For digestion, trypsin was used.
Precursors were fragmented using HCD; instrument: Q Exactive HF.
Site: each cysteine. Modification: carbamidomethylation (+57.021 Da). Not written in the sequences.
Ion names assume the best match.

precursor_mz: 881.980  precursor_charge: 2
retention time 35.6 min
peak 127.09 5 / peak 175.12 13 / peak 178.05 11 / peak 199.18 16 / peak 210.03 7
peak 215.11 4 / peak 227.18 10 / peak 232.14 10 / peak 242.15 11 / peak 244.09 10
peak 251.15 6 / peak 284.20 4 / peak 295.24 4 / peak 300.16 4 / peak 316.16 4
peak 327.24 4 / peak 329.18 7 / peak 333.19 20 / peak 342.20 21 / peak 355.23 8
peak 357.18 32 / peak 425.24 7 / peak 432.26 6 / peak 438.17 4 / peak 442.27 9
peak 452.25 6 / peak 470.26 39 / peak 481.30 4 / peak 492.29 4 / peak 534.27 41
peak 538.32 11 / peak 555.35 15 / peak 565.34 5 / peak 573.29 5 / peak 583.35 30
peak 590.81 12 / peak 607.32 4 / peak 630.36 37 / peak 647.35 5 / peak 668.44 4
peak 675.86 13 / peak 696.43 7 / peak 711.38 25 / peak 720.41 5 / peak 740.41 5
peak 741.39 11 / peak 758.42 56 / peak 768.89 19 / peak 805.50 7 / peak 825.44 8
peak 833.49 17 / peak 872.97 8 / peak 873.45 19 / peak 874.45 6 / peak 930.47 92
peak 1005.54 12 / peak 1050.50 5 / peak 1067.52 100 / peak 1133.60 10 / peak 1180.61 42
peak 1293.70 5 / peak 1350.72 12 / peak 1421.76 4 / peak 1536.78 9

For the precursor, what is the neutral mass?
1761.945 Da, the result of (m/z minus 1.00728) times 2.

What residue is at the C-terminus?
Residue: arginine (R).

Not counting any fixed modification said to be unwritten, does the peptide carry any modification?
Negative.

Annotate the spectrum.
1067.52 is y_10+; 930.47 is y_9+; 758.42 is y_7+; 1180.61 is y_11+; 534.27 is y_10++; 470.26 is b_5+; 630.36 is y_6+; 357.18 is int. LDAG; 583.35 is b_6+; 711.38 is y_14++; 342.20 is b_3+; 333.19 is y_3+; 768.89 is y_15++; 833.49 is b_8+; 199.18 is a_2+; 555.35 is a_6+; 175.12 is y_1+; 675.86 is y_13++; 1005.54 is b_10+; 1350.72 is y_13+; 590.81 is y_11++; 741.39 is y_7-NH3+; 242.15 is int. AGL; 227.18 is b_2+; 244.09 is int. DQ; 232.14 is y_2+; 1133.60 is b_11+; 1536.78 is y_15+; 442.27 is a_5+; 355.23 is int. AGLL; 872.97 is p-H2O++; 825.44 is y_16++; 696.43 is b_7+; 805.50 is a_8+; 452.25 is b_5-H2O+; 251.15 is int. LH; 432.26 is y_4+; 740.41 is y_7-H2O+; 565.34 is b_6-H2O+; 1050.50 is y_10-NH3+; 1293.70 is y_12+; 647.35 is y_12++; 316.16 is y_3-NH3+; 438.17 is int. HGDQ; 668.44 is a_7+; 1421.76 is y_14+; 300.16 is int. LDA; 284.20 is int. GLL; 215.11 is y_2-NH3+

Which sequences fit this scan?
- LLDAGLLHGDQPTVTGR (prob. 99%)

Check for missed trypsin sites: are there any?
None.

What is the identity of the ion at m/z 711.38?
Assignment for m/z 711.38: y_14++, i.e. the last 14 residues (AGLLHGDQPTVTGR), charge 2+.

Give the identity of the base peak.
Assignment for m/z 1067.52: y_10+, i.e. the last 10 residues (HGDQPTVTGR), charge 1+.